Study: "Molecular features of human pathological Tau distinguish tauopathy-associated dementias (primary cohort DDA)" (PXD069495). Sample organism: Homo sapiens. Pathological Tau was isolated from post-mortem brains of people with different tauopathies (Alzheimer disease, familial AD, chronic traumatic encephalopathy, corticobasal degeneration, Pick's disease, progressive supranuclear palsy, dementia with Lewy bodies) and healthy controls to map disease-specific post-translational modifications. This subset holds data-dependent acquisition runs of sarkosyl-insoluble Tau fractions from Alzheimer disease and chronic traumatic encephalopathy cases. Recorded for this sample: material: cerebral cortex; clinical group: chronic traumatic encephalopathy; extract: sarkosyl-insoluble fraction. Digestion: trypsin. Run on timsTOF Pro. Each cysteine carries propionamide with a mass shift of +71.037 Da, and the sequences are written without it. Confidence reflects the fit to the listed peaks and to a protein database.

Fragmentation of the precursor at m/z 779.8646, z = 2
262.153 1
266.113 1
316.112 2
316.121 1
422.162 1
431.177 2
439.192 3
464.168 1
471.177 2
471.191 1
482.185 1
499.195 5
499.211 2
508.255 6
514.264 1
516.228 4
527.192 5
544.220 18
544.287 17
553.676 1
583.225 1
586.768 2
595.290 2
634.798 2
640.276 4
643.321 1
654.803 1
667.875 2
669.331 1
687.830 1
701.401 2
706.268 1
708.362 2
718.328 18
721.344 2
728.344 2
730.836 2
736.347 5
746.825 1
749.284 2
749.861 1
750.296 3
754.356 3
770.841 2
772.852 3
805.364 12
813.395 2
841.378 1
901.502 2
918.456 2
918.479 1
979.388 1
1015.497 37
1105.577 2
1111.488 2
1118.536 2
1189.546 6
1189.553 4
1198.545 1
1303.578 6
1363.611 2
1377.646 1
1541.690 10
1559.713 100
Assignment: SPANCPLSCPANSR 99%
Mods: only the fixed ones; Molecular formula: C62H103N21O22S2; Calculated monoisotopic mass: 1557.7028 Da; Precursor error: +7.6 ppm; From protein: IgGFc-binding protein (FCGBP, Q9Y6R7); Residues: 737-750; Organism: Homo sapiens; Neutral mass: 1557.715 Da
What each peak is: y(2) 262.153, y(9)(2+) 508.255, a(5) 516.228, b(5)-17 527.192, b(5) 544.220, y(5) 544.287, y(10)-17(2+) 586.768, y(6) 718.328, y(13)(2+) 736.347, b(7) 754.356, prec-18(2+) 770.841, y(7) 805.364, a(8) 813.395, b(8) 841.378, y(8) 918.456, y(9) 1015.497, y(10) 1189.546, y(11) 1303.578